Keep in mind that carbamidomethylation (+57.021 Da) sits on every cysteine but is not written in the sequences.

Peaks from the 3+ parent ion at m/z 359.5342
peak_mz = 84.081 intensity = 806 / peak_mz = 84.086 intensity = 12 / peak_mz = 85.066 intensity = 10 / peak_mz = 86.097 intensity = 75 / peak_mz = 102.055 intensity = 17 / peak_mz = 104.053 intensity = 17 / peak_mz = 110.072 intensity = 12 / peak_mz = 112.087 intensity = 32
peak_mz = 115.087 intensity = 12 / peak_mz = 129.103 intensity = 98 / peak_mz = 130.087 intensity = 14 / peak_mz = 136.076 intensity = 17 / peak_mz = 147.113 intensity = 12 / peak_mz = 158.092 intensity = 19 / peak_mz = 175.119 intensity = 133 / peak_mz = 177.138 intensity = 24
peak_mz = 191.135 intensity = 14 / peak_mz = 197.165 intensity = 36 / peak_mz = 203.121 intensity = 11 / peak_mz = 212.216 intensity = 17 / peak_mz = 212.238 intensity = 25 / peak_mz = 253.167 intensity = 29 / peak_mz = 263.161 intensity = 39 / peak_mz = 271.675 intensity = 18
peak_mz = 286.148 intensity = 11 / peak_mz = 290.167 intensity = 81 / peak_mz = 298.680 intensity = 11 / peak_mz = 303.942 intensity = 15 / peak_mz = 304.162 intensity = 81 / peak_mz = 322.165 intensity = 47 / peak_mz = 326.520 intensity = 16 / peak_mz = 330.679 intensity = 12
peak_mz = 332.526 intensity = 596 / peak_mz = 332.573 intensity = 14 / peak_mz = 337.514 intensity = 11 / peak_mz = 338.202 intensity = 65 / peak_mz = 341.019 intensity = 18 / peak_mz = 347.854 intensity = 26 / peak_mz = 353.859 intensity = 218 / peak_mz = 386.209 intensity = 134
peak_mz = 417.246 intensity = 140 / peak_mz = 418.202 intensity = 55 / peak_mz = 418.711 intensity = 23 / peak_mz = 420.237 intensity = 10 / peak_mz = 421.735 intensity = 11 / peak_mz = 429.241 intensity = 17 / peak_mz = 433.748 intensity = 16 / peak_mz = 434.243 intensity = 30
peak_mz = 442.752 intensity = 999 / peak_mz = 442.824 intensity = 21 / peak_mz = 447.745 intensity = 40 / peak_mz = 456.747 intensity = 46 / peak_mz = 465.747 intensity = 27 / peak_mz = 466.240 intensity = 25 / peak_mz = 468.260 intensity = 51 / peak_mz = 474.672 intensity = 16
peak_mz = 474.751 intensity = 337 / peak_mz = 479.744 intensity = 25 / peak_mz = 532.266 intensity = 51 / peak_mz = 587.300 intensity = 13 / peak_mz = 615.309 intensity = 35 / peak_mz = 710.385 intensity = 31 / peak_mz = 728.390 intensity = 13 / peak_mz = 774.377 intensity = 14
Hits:
1. KLRM[+15.9949]DLER [0.50]
2. KIRM[+15.9949]DLER [0.50]
Peak assignments (first sequence):
* 442.752 = y(7)-CH4SO 2+
* 84.081 = K-NH3 immonium
* 474.751 = y(7) 2+
* 353.859 = precursor-NH3 3+
* 417.246 = y(3)
* 175.119 = y(1)
* 304.162 = y(2)
* 86.097 = L/I immonium
* 338.202 = precursor-CH4SO 3+
* 322.165 = b(5)-NH3 2+
* 615.309 = y(5)-CH4SO
* 112.087 = R-NH3 immonium
* 465.747 = y(7)-H2O 2+
* 466.240 = y(7)-NH3 2+
* 158.092 = y(1)-NH3
* 102.055 = E immonium
* 104.053 = M immonium
* 191.135 = b(3)-NH3 2+
* 330.679 = b(5) 2+
* 286.148 = y(2)-H2O

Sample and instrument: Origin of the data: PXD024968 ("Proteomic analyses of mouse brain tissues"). The sample is from Mus musculus. Proteins were subjected to digestion with trypsin. Tandem mass spectra were obtained on Q Exactive HF by means of HCD fragmentation.